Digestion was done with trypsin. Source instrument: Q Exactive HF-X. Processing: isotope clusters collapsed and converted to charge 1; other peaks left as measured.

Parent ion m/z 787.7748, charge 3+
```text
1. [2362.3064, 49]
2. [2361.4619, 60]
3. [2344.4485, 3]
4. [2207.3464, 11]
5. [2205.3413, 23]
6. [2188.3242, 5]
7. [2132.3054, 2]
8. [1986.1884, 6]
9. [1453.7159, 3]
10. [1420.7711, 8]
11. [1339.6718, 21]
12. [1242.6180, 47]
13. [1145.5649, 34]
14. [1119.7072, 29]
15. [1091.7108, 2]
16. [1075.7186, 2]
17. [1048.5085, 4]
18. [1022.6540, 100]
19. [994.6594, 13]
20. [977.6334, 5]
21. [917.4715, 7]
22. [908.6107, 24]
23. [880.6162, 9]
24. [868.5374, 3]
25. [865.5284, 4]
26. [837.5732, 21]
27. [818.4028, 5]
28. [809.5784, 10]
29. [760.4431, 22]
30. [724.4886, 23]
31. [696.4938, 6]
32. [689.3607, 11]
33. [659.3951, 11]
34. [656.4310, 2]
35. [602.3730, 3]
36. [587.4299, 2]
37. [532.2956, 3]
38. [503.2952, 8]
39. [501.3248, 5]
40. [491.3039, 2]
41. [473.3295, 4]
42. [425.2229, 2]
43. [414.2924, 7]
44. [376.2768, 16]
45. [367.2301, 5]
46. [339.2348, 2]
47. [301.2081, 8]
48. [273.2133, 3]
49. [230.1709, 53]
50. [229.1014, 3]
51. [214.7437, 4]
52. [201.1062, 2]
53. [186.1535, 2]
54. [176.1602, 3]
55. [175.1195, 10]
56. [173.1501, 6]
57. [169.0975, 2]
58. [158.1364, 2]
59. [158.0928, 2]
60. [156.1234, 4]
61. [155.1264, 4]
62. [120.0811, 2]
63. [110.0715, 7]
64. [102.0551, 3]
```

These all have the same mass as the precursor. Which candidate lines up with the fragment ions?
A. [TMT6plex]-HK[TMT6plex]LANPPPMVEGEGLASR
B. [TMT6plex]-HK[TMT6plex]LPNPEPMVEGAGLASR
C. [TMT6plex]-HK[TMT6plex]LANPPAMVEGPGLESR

Answer A: [TMT6plex]-HK[TMT6plex]LANPPPMVEGEGLASR.

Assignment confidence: very strong
Peak identities:
1022.6540 b5
230.1709 intact tag
1242.6180 y12
1145.5649 y11
1119.7072 b6
908.6107 b4
724.4886 b2
837.5732 b3
1339.6718 y13
994.6594 a5
689.3607 y7
809.5784 a3
175.1195 y1
880.6162 a4
503.2952 y5
917.4715 y9
110.0715 immonium H
696.4938 a2
818.4028 y8
367.2301 b1
1048.5085 y10
1453.7159 y14
229.1014 internal-PM
102.0551 immonium E
339.2348 a1
201.1062 internal-PM-CO
425.2229 internal-PPMV
656.4310 internal-K[TMT6plex]LAN
158.0928 y1-NH3
1091.7108 a6